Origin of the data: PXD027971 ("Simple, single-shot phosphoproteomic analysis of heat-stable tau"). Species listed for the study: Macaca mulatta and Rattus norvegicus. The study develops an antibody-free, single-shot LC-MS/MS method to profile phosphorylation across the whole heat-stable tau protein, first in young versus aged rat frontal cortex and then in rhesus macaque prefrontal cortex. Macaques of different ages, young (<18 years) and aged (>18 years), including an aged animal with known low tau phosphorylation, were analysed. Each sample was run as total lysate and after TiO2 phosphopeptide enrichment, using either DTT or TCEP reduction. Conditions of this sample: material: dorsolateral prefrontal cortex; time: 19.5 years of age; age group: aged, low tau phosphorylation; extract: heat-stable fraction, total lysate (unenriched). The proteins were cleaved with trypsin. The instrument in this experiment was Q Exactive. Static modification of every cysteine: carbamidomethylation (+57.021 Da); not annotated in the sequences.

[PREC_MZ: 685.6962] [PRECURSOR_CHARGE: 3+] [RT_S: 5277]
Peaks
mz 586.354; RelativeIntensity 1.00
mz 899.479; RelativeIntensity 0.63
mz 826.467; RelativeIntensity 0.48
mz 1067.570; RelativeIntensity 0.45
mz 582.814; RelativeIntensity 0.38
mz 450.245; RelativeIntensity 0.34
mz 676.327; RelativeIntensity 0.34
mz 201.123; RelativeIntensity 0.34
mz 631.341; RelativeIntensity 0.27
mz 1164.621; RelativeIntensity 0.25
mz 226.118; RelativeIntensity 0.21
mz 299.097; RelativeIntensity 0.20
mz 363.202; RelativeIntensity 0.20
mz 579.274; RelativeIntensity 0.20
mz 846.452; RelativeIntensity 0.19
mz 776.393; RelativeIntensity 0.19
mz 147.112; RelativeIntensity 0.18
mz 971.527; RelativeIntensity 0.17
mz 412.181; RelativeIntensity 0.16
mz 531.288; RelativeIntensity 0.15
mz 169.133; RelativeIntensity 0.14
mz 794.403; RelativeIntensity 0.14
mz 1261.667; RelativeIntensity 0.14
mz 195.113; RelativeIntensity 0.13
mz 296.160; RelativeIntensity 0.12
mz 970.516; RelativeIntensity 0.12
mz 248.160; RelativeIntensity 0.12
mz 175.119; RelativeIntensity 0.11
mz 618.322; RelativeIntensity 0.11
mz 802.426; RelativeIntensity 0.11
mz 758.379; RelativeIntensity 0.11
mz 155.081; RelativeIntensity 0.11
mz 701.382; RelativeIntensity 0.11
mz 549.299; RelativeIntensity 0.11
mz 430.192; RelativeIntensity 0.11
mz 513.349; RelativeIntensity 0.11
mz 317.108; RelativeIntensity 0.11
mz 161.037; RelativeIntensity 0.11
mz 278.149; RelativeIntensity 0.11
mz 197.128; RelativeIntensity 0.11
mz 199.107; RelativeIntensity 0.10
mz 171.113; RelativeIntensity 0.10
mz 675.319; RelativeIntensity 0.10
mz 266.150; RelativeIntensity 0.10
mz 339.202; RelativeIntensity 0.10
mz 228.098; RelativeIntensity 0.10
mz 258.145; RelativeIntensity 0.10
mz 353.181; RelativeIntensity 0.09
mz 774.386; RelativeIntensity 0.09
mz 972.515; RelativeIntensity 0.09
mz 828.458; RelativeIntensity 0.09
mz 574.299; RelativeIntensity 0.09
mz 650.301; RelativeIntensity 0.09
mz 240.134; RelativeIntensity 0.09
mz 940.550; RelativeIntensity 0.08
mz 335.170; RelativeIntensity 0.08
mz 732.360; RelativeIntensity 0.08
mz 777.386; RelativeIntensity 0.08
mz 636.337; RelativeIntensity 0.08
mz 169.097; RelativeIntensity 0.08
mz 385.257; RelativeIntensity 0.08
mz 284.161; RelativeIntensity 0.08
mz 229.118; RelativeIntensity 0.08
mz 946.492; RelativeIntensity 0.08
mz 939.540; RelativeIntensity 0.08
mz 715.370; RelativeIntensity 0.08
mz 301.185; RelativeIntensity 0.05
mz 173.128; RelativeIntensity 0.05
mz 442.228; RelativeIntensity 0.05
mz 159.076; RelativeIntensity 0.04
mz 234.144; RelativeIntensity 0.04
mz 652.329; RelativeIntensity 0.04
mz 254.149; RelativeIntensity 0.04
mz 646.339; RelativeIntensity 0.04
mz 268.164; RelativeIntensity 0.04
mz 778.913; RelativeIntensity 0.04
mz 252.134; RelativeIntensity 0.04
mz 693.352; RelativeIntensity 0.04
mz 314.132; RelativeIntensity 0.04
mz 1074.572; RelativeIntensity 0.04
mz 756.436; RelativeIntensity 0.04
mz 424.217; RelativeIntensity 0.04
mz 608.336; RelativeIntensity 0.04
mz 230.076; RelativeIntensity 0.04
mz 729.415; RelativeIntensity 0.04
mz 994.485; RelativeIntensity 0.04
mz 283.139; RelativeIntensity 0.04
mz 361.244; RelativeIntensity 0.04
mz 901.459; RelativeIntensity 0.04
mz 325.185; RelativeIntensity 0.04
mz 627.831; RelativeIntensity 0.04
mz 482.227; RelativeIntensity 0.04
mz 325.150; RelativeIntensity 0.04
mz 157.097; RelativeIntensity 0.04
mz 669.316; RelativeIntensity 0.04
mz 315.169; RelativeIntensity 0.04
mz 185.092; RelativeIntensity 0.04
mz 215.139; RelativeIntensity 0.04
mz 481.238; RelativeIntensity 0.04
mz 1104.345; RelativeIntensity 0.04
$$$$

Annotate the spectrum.
147.11: y1, 248.16: y2, 361.24: y3, 586.35: y5, 701.38: y6, 802.43: y7, 899.48: y8, 450.25: y8²⁺, 970.52: y9, 1067.57: y10, 1164.62: y11, 582.81: y11²⁺, 1261.67: y12, 631.34: y12²⁺, 778.91: y15²⁺, 159.08: b2, 442.23: b5, 693.35: b8, 794.40: b9, 574.30: y11-NH3²⁺, 228.10: b3-H2O, 325.15: b4-H2O, 424.22: b5-H2O, 481.24: b6-H2O, 776.39: b9-H2O, 155.08: internal-GP, 157.10: internal-VG, 169.10: internal-PA, 169.13: internal-PV-CO, 171.11: internal-PT-CO, 185.09: internal-SP, 195.11: internal-PP, 197.13: internal-PV, 199.11: internal-PT, 215.14: internal-LT, 226.12: internal-PQ, 252.13: internal-GPP, 254.15: internal-PVG, 266.15: internal-PPA, 278.15: internal-PPT-H2O, 284.16: internal-SPV, 296.16: internal-PPT, 314.13: internal-PTD, 339.20: internal-PQL, 353.18: internal-GPPT, 363.20: internal-PPPA, 549.30: internal-PVGPPT, 579.27: internal-PPAPTD, 652.33: internal-PTDPQL

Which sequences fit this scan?
GTSPVGPPTPPPAPTDPQLTK [confident]

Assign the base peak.
m/z 586.354 is identified as y5, representing the last 5 residues (PQLTK), charge 1+.

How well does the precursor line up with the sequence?
A theoretical m/z of 685.6967 puts the error at -0.8 ppm.

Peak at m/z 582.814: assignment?
That peak, m/z 582.814, is y11²⁺: the last 11 residues (PPAPTDPQLTK), charge 2+.

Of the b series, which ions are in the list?
b2, b5, b8 and b9.